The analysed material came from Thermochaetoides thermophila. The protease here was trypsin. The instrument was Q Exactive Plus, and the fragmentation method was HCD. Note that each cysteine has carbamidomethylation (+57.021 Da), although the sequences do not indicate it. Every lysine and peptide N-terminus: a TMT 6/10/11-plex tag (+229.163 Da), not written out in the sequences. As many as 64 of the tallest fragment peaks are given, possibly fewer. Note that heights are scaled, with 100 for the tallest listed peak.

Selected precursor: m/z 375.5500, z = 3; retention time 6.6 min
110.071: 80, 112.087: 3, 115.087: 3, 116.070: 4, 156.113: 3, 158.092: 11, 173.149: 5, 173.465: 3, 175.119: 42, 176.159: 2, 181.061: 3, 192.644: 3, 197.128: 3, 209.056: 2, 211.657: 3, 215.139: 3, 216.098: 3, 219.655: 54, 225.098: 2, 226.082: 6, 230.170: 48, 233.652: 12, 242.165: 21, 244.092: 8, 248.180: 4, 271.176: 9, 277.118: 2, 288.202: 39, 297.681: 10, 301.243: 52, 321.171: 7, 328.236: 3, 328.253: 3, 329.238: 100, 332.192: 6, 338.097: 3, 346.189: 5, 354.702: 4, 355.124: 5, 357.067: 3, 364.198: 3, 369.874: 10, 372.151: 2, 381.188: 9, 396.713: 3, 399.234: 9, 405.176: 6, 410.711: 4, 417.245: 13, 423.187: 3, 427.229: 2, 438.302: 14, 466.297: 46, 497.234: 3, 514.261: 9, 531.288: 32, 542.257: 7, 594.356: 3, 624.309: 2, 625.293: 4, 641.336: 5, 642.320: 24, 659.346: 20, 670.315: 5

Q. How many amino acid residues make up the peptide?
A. Number of residues: 7.

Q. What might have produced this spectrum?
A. VHQNEIR (almost certain)

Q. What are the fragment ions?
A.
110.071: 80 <immonium H>, 112.087: 3 <immonium R-NH3>, 115.087: 3 <unknown>, 116.070: 4 <unknown>, 156.113: 3 <unknown>, 158.092: 11 <y1-NH3+>, 173.149: 5 <unknown>, 173.465: 3 <unknown>, 175.119: 42 <y1+>, 176.159: 2 <unknown>, 181.061: 3 <unknown>, 192.644: 3 <unknown>, 197.128: 3 <unknown>, 209.056: 2 <unknown>, 211.657: 3 <unknown>, 215.139: 3 <unknown>, 216.098: 3 <int(NE-CO)>, 219.655: 54 <unknown>, 225.098: 2 <unknown>, 226.082: 6 <int(NE-H2O)>, 230.170: 48 <whole tag>, 233.652: 12 <b2++>, 242.165: 21 <unknown>, 244.092: 8 <int(NE)>, 248.180: 4 <unknown>, 271.176: 9 <y2-NH3+>, 277.118: 2 <unknown>, 288.202: 39 <y2+>, 297.681: 10 <b3++>, 301.243: 52 <a1+>, 321.171: 7 <y5-H2O++>, 328.236: 3 <unknown>, 328.253: 3 <unknown>, 329.238: 100 <b1+>, 332.192: 6 <unknown>, 338.097: 3 <unknown>, 346.189: 5 <b4-NH3++>, 354.702: 4 <b4++>, 355.124: 5 <unknown>, 357.067: 3 <unknown>, 364.198: 3 <unknown>, 369.874: 10 <precursor-NH3+++>, 372.151: 2 <int(QNE)>, 381.188: 9 <unknown>, 396.713: 3 <unknown>, 399.234: 9 <y3-H2O+>, 405.176: 6 <unknown>, 410.711: 4 <b5-NH3++>, 417.245: 13 <y3+>, 423.187: 3 <unknown>, 427.229: 2 <unknown>, 438.302: 14 <a2+>, 466.297: 46 <b2+>, 497.234: 3 <unknown>, 514.261: 9 <y4-NH3+>, 531.288: 32 <y4+>, 542.257: 7 <unknown>, 594.356: 3 <b3+>, 624.309: 2 <unknown>, 625.293: 4 <unknown>, 641.336: 5 <y5-H2O+>, 642.320: 24 <y5-NH3+>, 659.346: 20 <y5+>, 670.315: 5 <unknown>

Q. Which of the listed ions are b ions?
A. b1, b2, b3 and b4.